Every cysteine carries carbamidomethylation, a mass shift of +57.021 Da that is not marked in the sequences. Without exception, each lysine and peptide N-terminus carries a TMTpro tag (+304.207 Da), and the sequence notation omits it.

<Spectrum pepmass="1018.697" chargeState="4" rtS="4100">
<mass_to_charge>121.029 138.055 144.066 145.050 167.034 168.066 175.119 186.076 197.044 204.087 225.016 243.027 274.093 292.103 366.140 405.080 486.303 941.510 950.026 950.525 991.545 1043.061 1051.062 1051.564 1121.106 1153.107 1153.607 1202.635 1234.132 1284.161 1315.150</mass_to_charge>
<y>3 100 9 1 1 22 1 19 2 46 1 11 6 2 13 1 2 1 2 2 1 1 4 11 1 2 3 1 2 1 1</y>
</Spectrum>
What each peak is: nothing assigned
Top hit: no peptide assigned

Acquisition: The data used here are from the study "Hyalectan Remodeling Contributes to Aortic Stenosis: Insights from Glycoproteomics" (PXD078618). This one is from Homo sapiens. Experimental condition: material: aortic valve leaflet; extract: guanidine HCl extract, glycopeptide enriched (HILIC-Z); multiplexed groups: control valve, noncalcified and calcified regions of diseased valve, pooled reference. Proteins were subjected to digestion with trypsin. The peptide ions were fragmented by HCD; the mass spectrometer was Orbitrap Ascend.